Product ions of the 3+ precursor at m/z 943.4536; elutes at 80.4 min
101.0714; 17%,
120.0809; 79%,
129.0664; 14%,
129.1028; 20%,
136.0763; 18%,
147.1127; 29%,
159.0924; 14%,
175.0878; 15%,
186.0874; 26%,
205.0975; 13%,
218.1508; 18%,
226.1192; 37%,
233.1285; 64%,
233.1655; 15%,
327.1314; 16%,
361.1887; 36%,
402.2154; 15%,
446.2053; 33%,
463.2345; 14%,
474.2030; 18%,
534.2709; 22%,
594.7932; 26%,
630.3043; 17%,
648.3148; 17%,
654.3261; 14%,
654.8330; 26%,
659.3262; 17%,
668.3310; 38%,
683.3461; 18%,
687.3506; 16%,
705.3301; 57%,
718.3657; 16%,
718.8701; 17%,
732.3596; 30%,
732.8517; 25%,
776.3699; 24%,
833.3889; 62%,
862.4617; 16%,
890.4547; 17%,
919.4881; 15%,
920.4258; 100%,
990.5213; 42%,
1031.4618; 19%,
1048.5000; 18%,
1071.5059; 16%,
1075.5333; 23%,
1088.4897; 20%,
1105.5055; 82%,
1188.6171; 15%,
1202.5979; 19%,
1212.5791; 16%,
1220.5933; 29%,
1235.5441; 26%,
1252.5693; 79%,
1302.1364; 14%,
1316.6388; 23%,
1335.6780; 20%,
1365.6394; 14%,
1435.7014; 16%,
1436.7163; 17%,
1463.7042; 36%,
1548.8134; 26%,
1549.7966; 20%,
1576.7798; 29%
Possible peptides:
1. AGPYGQIFRPDNFIFGQSGAGNNW(ox)AK | 0.35
2. AGPYGQLFRPDNFIFGQSGAGNNW(ox)AK | 0.35
Leucine and isoleucine cannot be told apart here.
Assigned peaks (top candidate): 101.07 [a2], 120.08 [imm(F)], 129.07 [b2], 129.10 [y1-H2O], 136.08 [imm(Y)], 147.11 [y1], 159.09 [imm(W)], 186.09 [internal-GQ], 205.10 [internal-FG], 218.15 [y2], 226.12 [b3], 327.13 [internal-PDN], 402.22 [y3-H2O], 446.21 [b5], 474.20 [internal-PDNF], 534.27 [y4], 648.31 [y5], 687.35 [b7], 705.33 [y6], 732.36 [b13^2], 776.37 [y7], 833.39 [y8], 920.43 [y9], 990.52 [b9], 1031.46 [y10-NH3], 1048.50 [y10], 1071.51 [y19^2], 1088.49 [y11-NH3], 1105.51 [y11], 1202.60 [b11], 1220.59 [y22^2], 1235.54 [y12-NH3], 1252.57 [y12], 1302.14 [y23^2], 1316.64 [b12], 1365.64 [y13], 1463.70 [b13], 1576.78 [b14]

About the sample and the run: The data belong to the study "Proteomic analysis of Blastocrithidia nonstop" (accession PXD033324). Cell pellets lysed in SDT buffer, FASP digestion with trypsin; nanoLC on C18 (100 min gradient) coupled to an Orbitrap Elite, data-dependent top 10 HCD MS/MS. Sample details: organism: Blastocrithidia nonstop; strain: p57; material: cells; extract: tryptic peptides (FASP). Peptides were generated by digestion with trypsin. The fragmentation method was HCD, and the measurements were made on LTQ Orbitrap Elite.